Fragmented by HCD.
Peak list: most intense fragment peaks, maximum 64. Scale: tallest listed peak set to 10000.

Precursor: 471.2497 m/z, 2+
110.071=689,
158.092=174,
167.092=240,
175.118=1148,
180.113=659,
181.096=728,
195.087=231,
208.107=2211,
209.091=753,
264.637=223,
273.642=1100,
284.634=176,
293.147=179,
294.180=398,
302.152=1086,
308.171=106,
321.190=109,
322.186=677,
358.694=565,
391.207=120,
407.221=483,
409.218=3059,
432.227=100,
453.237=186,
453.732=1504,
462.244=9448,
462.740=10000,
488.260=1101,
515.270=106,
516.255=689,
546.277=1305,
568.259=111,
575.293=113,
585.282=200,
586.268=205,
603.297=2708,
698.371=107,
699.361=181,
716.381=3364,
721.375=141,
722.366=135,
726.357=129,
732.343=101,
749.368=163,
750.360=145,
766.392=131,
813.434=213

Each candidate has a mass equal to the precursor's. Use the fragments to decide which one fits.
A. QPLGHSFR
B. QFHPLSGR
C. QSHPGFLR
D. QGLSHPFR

A, which is QPLGHSFR.

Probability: 0.99
Fragment assignments:
110.071 → immonium H
158.092 → y1-NH3
167.092 → internal GH-CO
175.118 → y1
195.087 → internal GH
208.107 → b2-H2O
209.091 → b2-NH3
264.637 → y4-H2O²⁺
273.642 → y4²⁺
293.147 → y5-H2O²⁺
302.152 → y5²⁺
308.171 → internal LGH
321.190 → b3-H2O
322.186 → y2
358.694 → y6²⁺
391.207 → y3-H2O
407.221 → y7²⁺
409.218 → y3
462.244 → p-H2O²⁺
462.740 → p-NH3²⁺
515.270 → b5-H2O
516.255 → b5-NH3
546.277 → y4
585.282 → y5-H2O
586.268 → y5-NH3
603.297 → y5
698.371 → y6-H2O
699.361 → y6-NH3
716.381 → y6
749.368 → b7-H2O
750.360 → b7-NH3
813.434 → y7